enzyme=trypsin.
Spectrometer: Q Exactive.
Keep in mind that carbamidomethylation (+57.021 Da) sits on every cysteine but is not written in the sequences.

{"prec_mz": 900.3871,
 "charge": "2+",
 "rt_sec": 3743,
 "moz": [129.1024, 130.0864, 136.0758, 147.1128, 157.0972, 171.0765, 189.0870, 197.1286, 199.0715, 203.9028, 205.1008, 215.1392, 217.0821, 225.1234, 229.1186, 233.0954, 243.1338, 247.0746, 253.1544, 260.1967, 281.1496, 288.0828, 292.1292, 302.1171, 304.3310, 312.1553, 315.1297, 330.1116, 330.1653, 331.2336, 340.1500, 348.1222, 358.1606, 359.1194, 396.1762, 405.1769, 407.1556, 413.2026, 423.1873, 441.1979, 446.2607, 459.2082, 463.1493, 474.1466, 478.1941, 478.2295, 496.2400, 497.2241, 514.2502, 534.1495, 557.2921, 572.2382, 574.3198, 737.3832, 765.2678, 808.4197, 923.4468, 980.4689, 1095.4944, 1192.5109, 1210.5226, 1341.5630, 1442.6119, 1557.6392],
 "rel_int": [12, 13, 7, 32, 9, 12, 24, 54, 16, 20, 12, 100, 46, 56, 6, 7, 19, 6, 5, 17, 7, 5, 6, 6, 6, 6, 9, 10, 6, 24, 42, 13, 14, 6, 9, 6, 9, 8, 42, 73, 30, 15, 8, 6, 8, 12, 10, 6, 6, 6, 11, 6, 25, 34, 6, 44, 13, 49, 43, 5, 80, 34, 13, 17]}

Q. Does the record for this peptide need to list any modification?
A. No.

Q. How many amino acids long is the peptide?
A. Peptide length = 16 residues.

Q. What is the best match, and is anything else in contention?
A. ELDTMDDGDAYQDALK
Match confidence: 99%
Alternatives: none found

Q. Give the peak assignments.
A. y1-H2O at 129.10, y1-NH3 at 130.09, Y immonium at 136.08, y1 at 147.11, int(DT-CO) at 189.09, int(DT-H2O) at 199.07, int(TM-CO) at 205.10, a2 at 215.14, int(DT) at 217.08, b2-H2O at 225.12, int(LD) at 229.12, int(TM) at 233.10, b2 at 243.13, int(MD) at 247.07, y2 at 260.20, int(DDG) at 288.08, int(YQ) at 292.13, int(QDA) at 315.13, int(DTM-H2O) at 330.11, a3 at 330.17, y3 at 331.23, b3-H2O at 340.15, int(DTM) at 348.12, b3 at 358.16, int(DGDA) at 359.12, int(YQD) at 407.16, b4-H2O at 441.20, y4 at 446.26, b4 at 459.21, int(DTMD) at 463.15, int(DAYQ) at 478.19, y5-NH3 at 557.29, b5-H2O at 572.24, y5 at 574.32, y6 at 737.38, y7 at 808.42, y8 at 923.45, y9 at 980.47, y10 at 1095.49, y11-H2O at 1192.51, y11 at 1210.52, y12 at 1341.56, y13 at 1442.61, y14 at 1557.64

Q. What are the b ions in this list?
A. b2, b3 and b4.